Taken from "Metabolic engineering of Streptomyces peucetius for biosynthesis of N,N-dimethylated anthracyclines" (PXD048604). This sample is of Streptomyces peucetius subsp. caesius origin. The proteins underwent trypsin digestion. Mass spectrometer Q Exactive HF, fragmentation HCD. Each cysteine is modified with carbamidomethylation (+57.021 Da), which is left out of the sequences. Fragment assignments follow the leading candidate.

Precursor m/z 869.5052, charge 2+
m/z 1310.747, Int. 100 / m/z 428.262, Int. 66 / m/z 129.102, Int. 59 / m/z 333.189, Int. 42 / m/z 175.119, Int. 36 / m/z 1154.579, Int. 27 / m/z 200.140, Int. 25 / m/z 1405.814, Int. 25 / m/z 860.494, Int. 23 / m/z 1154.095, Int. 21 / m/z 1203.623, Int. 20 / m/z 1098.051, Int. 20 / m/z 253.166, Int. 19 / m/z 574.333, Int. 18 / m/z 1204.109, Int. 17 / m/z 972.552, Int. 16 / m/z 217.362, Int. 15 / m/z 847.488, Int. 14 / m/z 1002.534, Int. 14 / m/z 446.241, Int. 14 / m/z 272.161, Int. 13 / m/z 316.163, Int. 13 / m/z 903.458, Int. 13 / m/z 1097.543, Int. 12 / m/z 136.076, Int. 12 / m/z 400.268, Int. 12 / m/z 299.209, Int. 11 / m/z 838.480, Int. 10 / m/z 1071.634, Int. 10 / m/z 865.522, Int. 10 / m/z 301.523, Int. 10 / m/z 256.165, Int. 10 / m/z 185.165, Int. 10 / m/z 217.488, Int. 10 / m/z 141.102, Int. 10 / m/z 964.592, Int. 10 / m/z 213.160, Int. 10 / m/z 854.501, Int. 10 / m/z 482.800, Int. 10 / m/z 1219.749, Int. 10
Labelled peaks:
- y1+ +R, 175.12
- y3+ +GT, 333.19
- y10+, 972.55
- y11+ +V, 1071.63
- y14+ +PAA, 1310.75
- b3+ +SAI, 272.16
- b4+ +R, 428.26
- b9+, 865.52
- b10+ +V, 964.59
- b10++, 482.80
- b13+ +LAA, 1219.75
- b15+ +GE, 1405.81
- y3-NH3+, 316.16
- a4+, 400.27
- precursor-H2O++, 860.49
- int. VL-CO, 185.17
- int. VL, 213.16
- int. LAA, 256.17
First choice: SAIRPAAVVVLAAGEGTR, 99%
Elemental formula: C75H132N24O23
Calculated monoisotopic mass: 1736.9897 Da
Precursor mass error: +3.5 ppm
Intensity explained: 53%
Bond coverage: 9 of 17
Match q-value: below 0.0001
Protein match: Bifunctional protein GlmU (glmU, A0ABY6I6D9)
Taxon: Streptomyces peucetius
Precursor neutral mass: 1736.996 Da